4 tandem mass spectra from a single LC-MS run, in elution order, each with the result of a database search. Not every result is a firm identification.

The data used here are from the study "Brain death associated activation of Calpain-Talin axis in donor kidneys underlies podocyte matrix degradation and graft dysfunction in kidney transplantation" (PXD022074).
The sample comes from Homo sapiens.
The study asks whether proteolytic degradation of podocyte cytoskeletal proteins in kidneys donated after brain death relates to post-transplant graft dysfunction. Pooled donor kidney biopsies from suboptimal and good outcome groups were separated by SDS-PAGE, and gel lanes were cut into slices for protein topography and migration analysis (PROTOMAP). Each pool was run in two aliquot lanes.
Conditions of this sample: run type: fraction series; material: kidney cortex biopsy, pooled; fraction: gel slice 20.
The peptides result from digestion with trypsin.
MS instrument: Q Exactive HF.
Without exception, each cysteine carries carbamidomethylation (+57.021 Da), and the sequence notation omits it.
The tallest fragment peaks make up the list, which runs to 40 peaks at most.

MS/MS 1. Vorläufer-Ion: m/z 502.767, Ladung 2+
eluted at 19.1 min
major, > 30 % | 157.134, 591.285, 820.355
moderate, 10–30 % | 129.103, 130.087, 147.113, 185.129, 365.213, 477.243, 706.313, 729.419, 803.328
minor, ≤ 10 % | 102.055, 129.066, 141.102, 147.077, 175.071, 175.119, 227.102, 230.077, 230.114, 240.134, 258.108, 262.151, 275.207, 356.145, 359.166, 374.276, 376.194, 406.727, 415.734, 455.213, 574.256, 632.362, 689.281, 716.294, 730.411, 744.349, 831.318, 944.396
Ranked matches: {"SSTPEEVKK": 0.99}
Molecular formula: C42H73N11O17; Source protein: Cofilin-1 (CFL1, P23528); Residues whose order the peaks leave open: none
What each peak is: y1 (147.11), y2 (275.21), y3 (374.28), y5 (632.36), y6 (729.42), y6++ (365.21), y7++ (415.73), b2 (175.07), y1-H2O (129.10), y1-NH3 (130.09), y7-H2O++ (406.73), b3-H2O (258.11), a2 (147.08), int. PEE (356.15), int. PEEV (455.21), imm E (102.06)
Probably mixed in: AINDNTNSR/2 at m/z 502.74, with y1 (175.12), b2 (185.13), y2 (262.15), y3 (376.19), y4 (477.24), y5 (591.29), y6 (706.31), y7 (820.36)

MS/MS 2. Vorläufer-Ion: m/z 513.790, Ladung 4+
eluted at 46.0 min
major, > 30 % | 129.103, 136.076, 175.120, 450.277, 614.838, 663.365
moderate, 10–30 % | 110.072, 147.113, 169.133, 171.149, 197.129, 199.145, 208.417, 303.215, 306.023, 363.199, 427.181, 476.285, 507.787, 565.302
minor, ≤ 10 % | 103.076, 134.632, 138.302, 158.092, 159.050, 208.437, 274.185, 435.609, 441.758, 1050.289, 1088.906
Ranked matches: {"VVGMVGALPVDDPTLREKR": 0.90}
Molecular formula: C89H154N26O27S; Source protein: N-acetyltransferase 8 (NAT8, Q9UHE5); Residues whose order the peaks leave open: G3-L8, P13-E17
What each peak is: y1 (175.12), y2 (303.22), y7++ (450.28), y8++ (507.79), y9++ (565.30), y10++ (614.84), y11++ (663.37), b2 (199.15), y1-NH3 (158.09), y7-NH3++ (441.76), a2 (171.15), int. PV-CO (169.13), int. PV (197.13)

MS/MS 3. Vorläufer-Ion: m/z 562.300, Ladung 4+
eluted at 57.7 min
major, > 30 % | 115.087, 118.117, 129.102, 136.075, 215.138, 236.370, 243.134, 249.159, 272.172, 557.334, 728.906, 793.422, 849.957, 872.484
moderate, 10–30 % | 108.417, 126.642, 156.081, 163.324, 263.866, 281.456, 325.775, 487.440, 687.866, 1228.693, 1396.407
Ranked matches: {"AALEYLEDIDLKTLEKEPR": 0.90}
Molecular formula: C100H164N24O34; Source protein: Peroxiredoxin-like 2A (PRXL2A, Q9BRX8); Residues whose order the peaks leave open: A1-Y5, D8-I9, L11-K12, T13-E17, P18-R19
What each peak is: y2 (272.17), y7 (872.48), y9++ (557.33), y10 (1228.69), y12++ (728.91), y13++ (793.42), y14++ (849.96), b12++ (687.87), a2 (115.09), int. TL (215.14), int. LE (243.13), imm Y (136.08)

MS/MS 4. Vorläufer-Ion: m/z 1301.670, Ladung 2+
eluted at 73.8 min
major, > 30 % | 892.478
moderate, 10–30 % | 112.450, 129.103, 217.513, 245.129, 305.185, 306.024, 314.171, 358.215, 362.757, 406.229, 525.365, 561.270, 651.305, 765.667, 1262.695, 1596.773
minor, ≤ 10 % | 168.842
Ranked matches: {"VVDYTTAKEFADSLGIPFLETSAK": 0.60}
What each peak is: y3 (305.19), y4 (406.23), y8 (892.48), y12 (1262.70), b3 (314.17), y1-H2O (129.10), int. PF (245.13), int. IPF (358.22)